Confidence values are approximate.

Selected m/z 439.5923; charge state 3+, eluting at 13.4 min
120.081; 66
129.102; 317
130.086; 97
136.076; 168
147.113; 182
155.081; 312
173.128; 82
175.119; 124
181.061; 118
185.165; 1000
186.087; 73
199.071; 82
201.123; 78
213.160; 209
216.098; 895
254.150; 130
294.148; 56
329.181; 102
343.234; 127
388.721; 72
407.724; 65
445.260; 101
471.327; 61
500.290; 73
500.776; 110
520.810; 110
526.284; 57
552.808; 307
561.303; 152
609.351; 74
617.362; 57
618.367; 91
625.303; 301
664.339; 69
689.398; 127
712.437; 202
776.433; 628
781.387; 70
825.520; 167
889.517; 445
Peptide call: VISQISAM[Oxidation]KPVK (confident)
Modified residues: oxidation on M8 | Elemental formula: C58H105N15O17S | Calculated monoisotopic mass: 1315.7534 Da | Matched intensity: 75% | Bond coverage: 9 of 11 | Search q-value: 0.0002 | Organism: Stylophora pistillata | Neutral mass: 1315.755 Da
Annotated peaks: [(129.10, "y1-18"), (130.09, "y1-17"), (147.11, "y1"), (173.13, "internal IS-28"), (185.17, "a2"), (201.12, "internal IS"), (213.16, "b2"), (216.10, "internal SQ"), (329.18, "internal ISQ"), (343.23, "y3"), (388.72, "y7^2+"), (445.26, "y8^2+"), (471.33, "y4"), (500.29, "y9-18^2+"), (500.78, "y9-17^2+"), (520.81, "y10-64^2+"), (552.81, "y10^2+"), (609.35, "y11^2+"), (618.37, "y5"), (689.40, "y6"), (712.44, "y7-64"), (776.43, "y7"), (825.52, "y8-64"), (889.52, "y8")]

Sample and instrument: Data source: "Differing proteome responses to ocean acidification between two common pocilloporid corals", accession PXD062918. This one is from Stylophora pistillata. Tissue lysed in 5% SDS buffer with grinding and sonication, reduced (DTT), alkylated (IAA), ethanol-precipitated, digested with trypsin, C18 SPE desalted; label-free LC-MS/MS on Q Exactive HF (P. damicornis) and Orbitrap Fusion Lumos. The sample: material: whole body tissue; treatment: seawater pCO2 ~940 ppm; time: 62 days; medium: seawater at 28 C; method: Q Exactive HF, label-free. Protease used: trypsin. Fragmented using HCD.